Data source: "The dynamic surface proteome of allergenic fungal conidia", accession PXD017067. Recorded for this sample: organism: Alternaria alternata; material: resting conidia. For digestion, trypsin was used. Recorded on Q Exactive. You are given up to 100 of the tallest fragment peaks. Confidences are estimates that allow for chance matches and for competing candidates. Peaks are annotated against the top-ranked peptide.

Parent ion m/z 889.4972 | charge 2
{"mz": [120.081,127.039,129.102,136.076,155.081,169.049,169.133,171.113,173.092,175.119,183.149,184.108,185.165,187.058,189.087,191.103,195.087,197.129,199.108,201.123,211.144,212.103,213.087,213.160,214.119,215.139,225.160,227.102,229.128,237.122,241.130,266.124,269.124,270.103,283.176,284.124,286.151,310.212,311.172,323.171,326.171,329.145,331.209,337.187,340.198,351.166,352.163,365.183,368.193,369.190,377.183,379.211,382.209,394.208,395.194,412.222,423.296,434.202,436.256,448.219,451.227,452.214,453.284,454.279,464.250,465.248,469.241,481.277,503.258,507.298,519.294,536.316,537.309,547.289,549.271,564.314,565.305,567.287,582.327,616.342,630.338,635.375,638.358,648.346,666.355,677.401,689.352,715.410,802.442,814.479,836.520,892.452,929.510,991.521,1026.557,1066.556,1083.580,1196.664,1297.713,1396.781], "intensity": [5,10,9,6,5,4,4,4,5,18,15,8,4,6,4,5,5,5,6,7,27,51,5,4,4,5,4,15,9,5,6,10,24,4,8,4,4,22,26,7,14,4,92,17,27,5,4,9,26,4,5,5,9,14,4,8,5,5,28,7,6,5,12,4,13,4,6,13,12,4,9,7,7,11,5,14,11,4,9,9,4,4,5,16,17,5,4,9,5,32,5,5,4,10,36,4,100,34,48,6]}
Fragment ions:
  175.119 y1
  331.209 y3
  503.258 y5
  616.342 y6
  715.410 y7
  814.479 y8
  929.510 y9
  1026.557 y10
  1083.580 y11
  1196.664 y12
  1297.713 y13
  1396.781 y14
  171.113 b2
  382.209 b4
  481.277 b5
  582.327 b6
  1066.556 y11-NH3
  365.183 b4-NH3
  464.250 b5-NH3
  564.314 b6-H2O
  677.401 b7-H2O
  453.284 a5
  155.081 GP internal
  184.108 PN-CO internal
  185.165 VI-CO internal
  197.129 TI-H2O internal
  201.123 VT internal
  212.103 PN internal
  213.087 PD internal
  213.160 VI internal
  214.119 NV internal
  215.139 TI internal
  269.124 GPN internal
  311.172 PNV internal
  329.145 GDGV internal
  368.193 GPNV internal
  412.222 PNVT internal
Peptide matches:
1. IGPNVTIGPDVVIGDGVR	99%
Monoisotopic mass: 1776.9734 Da | Precursor error: +3.6 ppm | Share of listed intensity explained: 57% | Bond coverage: 13 of 17 | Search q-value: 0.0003 | Precursor neutral mass: 1776.980 Da | Order not fixed by the main ion series: I1-G2, P3-N4, G14-D15, G16-V17